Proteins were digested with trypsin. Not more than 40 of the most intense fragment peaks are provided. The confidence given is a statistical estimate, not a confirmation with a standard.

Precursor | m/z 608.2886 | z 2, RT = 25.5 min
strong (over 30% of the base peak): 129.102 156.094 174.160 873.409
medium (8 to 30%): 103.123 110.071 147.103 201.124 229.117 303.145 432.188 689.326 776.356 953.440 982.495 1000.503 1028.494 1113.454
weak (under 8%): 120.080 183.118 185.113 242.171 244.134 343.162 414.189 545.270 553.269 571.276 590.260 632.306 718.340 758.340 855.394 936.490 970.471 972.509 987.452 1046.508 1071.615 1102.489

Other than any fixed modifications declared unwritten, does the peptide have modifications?
Nope.

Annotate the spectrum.
  303.145 y2 +FH
  432.188 y3 +E
  545.270 y4 +L
  632.306 y5 +S
  689.326 y6 +G
  776.356 y7 +S
  873.409 y8 +P
  987.452 y9 +N
  1102.489 y10 +D
  229.117 b2 +LD
  343.162 b3 +N
  758.340 y7-H2O
  855.394 y8-H2O
  201.124 a2
  571.276 internal PSGSLE
  110.071 imm. H
  120.080 imm. F

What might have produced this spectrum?
LDNPSGSLEFH, confident, 99%

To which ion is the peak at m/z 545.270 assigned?
m/z 545.270 represents y4, namely the last 4 residues (LEFH), charge 1+.

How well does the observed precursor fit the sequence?
Error +4.8 ppm vs. calculated m/z 608.2857.